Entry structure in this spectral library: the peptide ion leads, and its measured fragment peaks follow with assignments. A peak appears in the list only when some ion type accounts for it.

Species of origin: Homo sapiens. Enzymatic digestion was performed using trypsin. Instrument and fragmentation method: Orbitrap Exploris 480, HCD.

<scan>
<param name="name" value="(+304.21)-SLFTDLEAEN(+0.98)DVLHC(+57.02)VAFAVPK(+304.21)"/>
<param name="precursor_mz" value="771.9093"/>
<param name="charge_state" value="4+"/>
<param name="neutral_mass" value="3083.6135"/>
<MZ>110.071 120.081 143.118 169.133 171.112 191.118 197.128 201.087 201.123 217.081 219.113 229.118 274.690 305.214 358.160 392.246 451.319 505.330 548.372 624.404 647.442 652.399 735.437 753.445 868.472 945.473 981.557 1025.490 1075.022 1110.540 1181.635 1184.077 1310.681 1425.704 1540.740</MZ>
<int>1228 6860 328 488 262 323 305 355 917 555 323 508 3354 1356 348 333 5297 1600 9999 295 263 2035 316 1175 2429 555 815 1091 572 1638 238 488 359 313 233</int>
<assignment>"imm(H)" "imm(F)" "internal-VA-CO" "internal-VP-CO" "internal-VA" "internal-AF-CO" "internal-VP" "internal-EA" "internal-DL-CO" "internal-TD" "internal-AF" "internal-DL" "y2++" "tag ion" "internal-DLE" "b1" "y1" "b2" "y2" "a3" "y3" "b3" "b4-H2O" "b4" "b5" "b14++" "b6" "b15++" "b16++" "b17++" "b8" "b18++" "b9" "b10" "b11"</assignment>
</scan>
ID confidence: very strong

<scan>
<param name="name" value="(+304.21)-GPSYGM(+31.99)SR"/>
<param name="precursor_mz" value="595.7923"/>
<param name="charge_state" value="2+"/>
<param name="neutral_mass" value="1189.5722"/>
<MZ>112.087 136.075 158.092 175.119 245.124 262.150 305.213 308.090 330.144 348.154 362.235 384.121 405.175 408.153 425.180 465.175 471.153 482.202 518.324 528.308 546.320 568.205 586.787 628.238 645.264 681.388 691.367 709.383 715.270 732.295 766.403 812.322 829.349 901.437 929.433</MZ>
<int>2879 3760 4560 9999 3982 2395 1729 568 640 648 5874 1761 695 1210 616 2289 1154 1796 1112 1230 5737 1181 2199 2007 2487 1868 752 2449 743 1071 5827 4735 7376 915 3739</int>
<assignment>"imm(R-NH3)" "imm(Y)" "y1-NH3" "y1" "y2-NH3" "y2" "tag ion" "internal-GM(+31.99)S" "internal-PSY-H2O" "internal-PSY" "b1" "internal-YGM(+31.99)" "internal-PSYG" "y3-NH3" "y3" "y4-NH3" "internal-SYGM(+31.99)" "y4" "a3" "b3-H2O" "b3" "internal-PSYGM(+31.99)" "parent-H2O++" "y5-NH3" "y5" "a4" "b4-H2O" "b4" "y6-NH3" "y6" "b5" "y7-NH3" "y7" "a6" "b6"</assignment>
</scan>
ID confidence: strong